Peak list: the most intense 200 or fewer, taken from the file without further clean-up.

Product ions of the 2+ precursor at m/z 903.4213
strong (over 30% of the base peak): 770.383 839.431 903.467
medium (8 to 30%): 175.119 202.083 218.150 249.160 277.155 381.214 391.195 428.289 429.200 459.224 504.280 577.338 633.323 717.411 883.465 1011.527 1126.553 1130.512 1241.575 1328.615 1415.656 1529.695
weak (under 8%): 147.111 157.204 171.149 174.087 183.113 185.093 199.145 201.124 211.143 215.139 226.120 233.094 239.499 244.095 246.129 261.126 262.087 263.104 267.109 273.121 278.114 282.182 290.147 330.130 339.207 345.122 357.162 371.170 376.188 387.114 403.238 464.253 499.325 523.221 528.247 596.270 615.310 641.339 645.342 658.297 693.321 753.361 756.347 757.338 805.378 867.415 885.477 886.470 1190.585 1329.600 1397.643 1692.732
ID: LYNSSDDQLHELTDR, probability 99%
Mods: none; Elemental formula: C75H116N22O30; Calculated mass: 1804.8228 Da; Mass error: +2.9 ppm; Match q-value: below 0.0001
Interpreted peaks: int. NS-CO at 174.087 | y1 at 175.119 | int. NS at 202.083 | int. LT at 215.139 | int. DQ at 244.095 | a2 at 249.160 | int. HE at 267.109 | y2-NH3 at 273.121 | b2 at 277.155 | int. YN at 278.114 | y2 at 290.147 | b3 at 391.195 | y4 at 504.280 | y5-H2O at 615.310 | y5 at 633.323 | y6-NH3 at 753.361 | y13-H2O 2+ at 756.347 | y6 at 770.383 | y7 at 883.465 | y8 at 1011.527 | y9 at 1126.553 | y10 at 1241.575 | y11 at 1328.615 | b12-H2O at 1397.643 | b12 at 1415.656 | y13 at 1529.695 | y14 at 1692.732

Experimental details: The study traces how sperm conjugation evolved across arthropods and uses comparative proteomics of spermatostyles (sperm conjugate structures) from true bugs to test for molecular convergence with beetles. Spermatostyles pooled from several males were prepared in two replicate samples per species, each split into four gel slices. Experimental condition: organism: Cuerna striata; material: spermatostyles (pooled from several males); extract: SDS-PAGE gel slice, in-gel tryptic digest; fraction: gel slice 2. Proteolysis: trypsin. Instrument used: Orbitrap Fusion Lumos.